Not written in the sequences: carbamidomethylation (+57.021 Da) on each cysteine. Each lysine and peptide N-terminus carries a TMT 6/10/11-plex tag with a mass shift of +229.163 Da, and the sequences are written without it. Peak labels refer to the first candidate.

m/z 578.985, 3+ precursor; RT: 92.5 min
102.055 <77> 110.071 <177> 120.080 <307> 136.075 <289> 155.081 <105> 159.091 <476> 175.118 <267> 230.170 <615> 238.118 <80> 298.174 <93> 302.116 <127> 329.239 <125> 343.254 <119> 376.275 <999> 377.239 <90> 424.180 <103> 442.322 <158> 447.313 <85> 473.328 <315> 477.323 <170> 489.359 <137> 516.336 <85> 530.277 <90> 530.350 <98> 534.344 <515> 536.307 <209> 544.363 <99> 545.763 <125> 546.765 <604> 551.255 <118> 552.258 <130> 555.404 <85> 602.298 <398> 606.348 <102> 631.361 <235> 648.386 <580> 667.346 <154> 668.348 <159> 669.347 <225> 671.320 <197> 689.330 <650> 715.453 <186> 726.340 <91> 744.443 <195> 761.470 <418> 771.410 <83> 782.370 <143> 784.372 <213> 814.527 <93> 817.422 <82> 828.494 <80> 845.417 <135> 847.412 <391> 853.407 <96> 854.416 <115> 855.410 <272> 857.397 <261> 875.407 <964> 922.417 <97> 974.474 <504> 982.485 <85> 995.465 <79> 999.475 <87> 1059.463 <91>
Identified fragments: 376.275 -> y1, 875.407 -> b6, 689.330 -> b5, 230.170 -> intact tag, 648.386 -> y4, 534.344 -> y3, 974.474 -> b7, 159.091 -> immonium W, 761.470 -> y5, 602.298 -> b4, 847.412 -> a6, 857.397 -> b6-18, 631.361 -> y4-17, 671.320 -> b5-18, 744.443 -> y5-17, 477.323 -> y2, 516.336 -> y3-18, 102.055 -> immonium E
Rank 1: AEGDSWVLNGTK (confidence 99%)
Modifications: only the fixed ones
Matched intensity: 53%
Bonds covered: 8 of 11
Protein: short-chain acyl-CoA dehydrogenase (ACADS, A0ABI7YVI9)
Taxon: Felis catus
Observed mass: 1733.933 Da

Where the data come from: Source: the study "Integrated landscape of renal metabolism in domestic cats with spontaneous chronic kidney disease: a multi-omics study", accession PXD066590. The biological material was derived from Felis catus. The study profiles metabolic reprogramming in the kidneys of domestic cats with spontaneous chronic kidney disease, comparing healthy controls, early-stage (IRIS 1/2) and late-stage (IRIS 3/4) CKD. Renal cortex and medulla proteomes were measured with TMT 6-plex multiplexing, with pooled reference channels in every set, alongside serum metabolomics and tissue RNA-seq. Proteins were proteolysed with trypsin. Acquisition was done on Orbitrap Fusion Lumos.